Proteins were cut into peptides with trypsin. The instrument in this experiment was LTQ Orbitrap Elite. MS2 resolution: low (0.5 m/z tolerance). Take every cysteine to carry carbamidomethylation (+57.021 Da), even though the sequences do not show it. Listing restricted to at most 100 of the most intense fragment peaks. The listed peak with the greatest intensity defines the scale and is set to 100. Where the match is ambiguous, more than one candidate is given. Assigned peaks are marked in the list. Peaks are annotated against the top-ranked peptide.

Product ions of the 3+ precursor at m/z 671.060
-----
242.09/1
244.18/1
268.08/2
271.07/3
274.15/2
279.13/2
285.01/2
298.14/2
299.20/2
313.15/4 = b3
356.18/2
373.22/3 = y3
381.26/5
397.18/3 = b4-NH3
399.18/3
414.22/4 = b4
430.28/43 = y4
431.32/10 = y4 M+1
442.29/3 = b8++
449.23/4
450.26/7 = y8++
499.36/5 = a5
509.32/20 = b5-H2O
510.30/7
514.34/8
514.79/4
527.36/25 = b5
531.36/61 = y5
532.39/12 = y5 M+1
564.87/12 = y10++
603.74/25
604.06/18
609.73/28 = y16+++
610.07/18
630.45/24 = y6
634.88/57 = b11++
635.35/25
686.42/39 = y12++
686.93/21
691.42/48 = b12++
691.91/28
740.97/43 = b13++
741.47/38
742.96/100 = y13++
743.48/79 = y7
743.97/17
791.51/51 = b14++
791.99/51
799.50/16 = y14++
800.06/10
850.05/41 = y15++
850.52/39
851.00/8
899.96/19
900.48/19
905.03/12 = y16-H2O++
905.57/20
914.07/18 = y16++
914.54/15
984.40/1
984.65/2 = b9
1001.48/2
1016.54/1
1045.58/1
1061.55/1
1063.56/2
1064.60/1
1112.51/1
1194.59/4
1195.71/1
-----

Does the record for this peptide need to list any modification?
Negative.

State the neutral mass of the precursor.
2010.158 Da, where the mass equals 3 times (m/z − 1.00728).

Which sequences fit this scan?
ALQTLIDQTQRLVTGVVR
Confidence: 99%